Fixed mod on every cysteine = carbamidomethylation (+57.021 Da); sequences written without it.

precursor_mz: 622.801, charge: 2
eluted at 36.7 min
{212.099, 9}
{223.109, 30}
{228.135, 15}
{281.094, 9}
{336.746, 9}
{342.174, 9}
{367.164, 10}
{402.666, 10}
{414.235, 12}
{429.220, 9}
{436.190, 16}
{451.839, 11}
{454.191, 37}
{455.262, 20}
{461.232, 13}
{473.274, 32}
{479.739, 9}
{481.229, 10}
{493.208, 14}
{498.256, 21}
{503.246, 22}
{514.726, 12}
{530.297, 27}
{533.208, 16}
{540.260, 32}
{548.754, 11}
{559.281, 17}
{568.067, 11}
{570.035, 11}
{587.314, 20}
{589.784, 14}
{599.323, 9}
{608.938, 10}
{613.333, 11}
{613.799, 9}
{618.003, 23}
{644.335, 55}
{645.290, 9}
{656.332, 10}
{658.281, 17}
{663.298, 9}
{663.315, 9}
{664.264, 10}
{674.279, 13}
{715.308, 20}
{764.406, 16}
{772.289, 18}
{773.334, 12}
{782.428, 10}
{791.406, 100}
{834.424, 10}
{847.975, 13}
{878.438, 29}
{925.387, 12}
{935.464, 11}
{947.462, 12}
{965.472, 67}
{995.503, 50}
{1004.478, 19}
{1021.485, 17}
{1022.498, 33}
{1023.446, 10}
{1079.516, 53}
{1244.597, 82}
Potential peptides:
1) SKGSLGGGFSSGGF | 99%
Modified residues: none
Formula: C54H81N15O19
Calculated mass: 1243.5833 Da
Share of listed intensity explained: 58%
Bond coverage: 9 of 13
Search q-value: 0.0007
From protein: Keratin, type I cytoskeletal 10 (KRT10, P13645)
Residues: 39-52
Precursor neutral mass: 1243.587 Da
Peak annotations:
y_2	223.109
internal LGG	228.135
b_4-18	342.174
y_4	367.164
y_5-18	436.190
y_5	454.191
b_5-18	455.262
b_5	473.274
b_6	530.297
b_13(2+)	540.260
b_7	587.314
parent-18(2+)	613.799
b_8	644.335
y_7	658.281
y_8	715.308
b_9	791.406
b_10	878.438
b_11-18	947.462
b_11	965.472
b_12-18	1004.478
b_12	1022.498
b_13	1079.516
parent	1244.597

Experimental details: The sample analysed here came from Arabidopsis thaliana. Digestion: chymotrypsin.